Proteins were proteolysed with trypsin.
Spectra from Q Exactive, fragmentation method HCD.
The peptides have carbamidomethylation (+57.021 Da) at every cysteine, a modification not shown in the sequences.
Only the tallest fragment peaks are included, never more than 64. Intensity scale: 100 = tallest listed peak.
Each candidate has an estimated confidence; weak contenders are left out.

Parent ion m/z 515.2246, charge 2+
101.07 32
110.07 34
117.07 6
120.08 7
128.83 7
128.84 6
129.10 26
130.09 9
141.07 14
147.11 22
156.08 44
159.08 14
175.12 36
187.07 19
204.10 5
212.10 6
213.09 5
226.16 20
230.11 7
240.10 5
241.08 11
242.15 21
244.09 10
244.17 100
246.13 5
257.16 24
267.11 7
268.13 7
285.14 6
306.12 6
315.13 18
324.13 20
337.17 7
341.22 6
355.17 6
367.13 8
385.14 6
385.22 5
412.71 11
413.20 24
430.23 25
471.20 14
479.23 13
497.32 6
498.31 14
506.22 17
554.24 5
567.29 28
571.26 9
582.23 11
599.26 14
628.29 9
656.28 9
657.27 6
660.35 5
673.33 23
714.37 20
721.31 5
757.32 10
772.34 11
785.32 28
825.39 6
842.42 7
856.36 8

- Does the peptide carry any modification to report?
  Nope.

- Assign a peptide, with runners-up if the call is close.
  #1 QEGSLCAQH - near certain

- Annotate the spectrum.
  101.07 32 a1
110.07 34 immonium H
117.07 6 none
120.08 7 none
128.83 7 none
128.84 6 none
129.10 26 none
130.09 9 none
141.07 14 none
147.11 22 none
156.08 44 y1
159.08 14 none
175.12 36 none
187.07 19 none
204.10 5 none
212.10 6 none
213.09 5 none
226.16 20 none
230.11 7 a2
240.10 5 b2-H2O
241.08 11 b2-NH3
242.15 21 none
244.09 10 none
244.17 100 none
246.13 5 none
257.16 24 none
267.11 7 y2-NH3
268.13 7 none
285.14 6 none
306.12 6 none
315.13 18 b3
324.13 20 none
337.17 7 none
341.22 6 none
355.17 6 y3
367.13 8 none
385.14 6 b4-NH3
385.22 5 none
412.71 11 none
413.20 24 none
430.23 25 none
471.20 14 none
479.23 13 none
497.32 6 none
498.31 14 none
506.22 17 precursor-H2O^2
554.24 5 none
567.29 28 none
571.26 9 none
582.23 11 none
599.26 14 none
628.29 9 y5
656.28 9 none
657.27 6 b6-H2O
660.35 5 none
673.33 23 none
714.37 20 none
721.31 5 none
757.32 10 none
772.34 11 y7
785.32 28 none
825.39 6 none
842.42 7 none
856.36 8 b8-H2O

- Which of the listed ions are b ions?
  b3.

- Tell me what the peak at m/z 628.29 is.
  The peak at m/z 628.29 is y5: the last 5 residues (LCAQH), charge 1+.

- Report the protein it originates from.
  Ataxin-3 (ATXN3, Q9W689, Gallus gallus), residues 9 to 17 (shared; other genes: 18).